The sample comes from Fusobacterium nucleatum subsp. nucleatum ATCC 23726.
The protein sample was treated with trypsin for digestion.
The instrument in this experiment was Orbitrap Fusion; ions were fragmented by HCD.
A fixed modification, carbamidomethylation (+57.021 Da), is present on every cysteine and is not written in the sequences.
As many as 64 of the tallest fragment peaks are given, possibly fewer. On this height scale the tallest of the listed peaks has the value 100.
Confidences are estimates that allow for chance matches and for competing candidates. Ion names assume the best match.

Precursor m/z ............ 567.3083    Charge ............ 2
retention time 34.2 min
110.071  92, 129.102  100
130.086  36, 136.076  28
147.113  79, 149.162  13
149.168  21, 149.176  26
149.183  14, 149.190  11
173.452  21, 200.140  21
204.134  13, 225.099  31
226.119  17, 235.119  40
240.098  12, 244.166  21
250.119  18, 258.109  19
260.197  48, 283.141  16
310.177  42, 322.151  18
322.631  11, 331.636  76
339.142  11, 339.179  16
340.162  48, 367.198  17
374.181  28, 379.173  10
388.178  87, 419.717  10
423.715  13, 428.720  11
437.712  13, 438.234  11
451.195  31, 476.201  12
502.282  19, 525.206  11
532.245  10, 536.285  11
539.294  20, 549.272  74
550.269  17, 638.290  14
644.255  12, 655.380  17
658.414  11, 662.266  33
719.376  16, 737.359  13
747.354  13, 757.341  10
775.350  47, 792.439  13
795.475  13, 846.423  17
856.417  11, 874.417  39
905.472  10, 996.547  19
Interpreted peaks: y(1) +K (147.113), y(2) +L (260.197), y(6) (658.414), y(7) +H (795.475), y(9) +SN (996.547), b(2) +HS (225.099), b(3) +N (339.142), b(4) +H (476.201), b(6) +GE (662.266), b(6)^2+ (331.636), b(7) +L (775.350), b(7)^2+ (388.178), b(8) +V (874.417), b(8)^2+ (437.712), y(1)-H2O (129.102), y(1)-NH3 (130.086), b(5)-H2O^2+ (258.109), b(6)-H2O (644.255), b(6)-H2O^2+ (322.631), b(7)-H2O (757.341), b(7)-H2O^2+ (379.173), a(7) (747.354), a(8) (846.423), imm H (110.071)
Matches:
1. HSNHGELVLK (prob. 0.99)
PTMs: none
Molecular formula: C49H80N16O15
Monoisotopic mass: 1132.5989 Da
Share of listed intensity explained: 51%
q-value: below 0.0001
Species: Fusobacterium nucleatum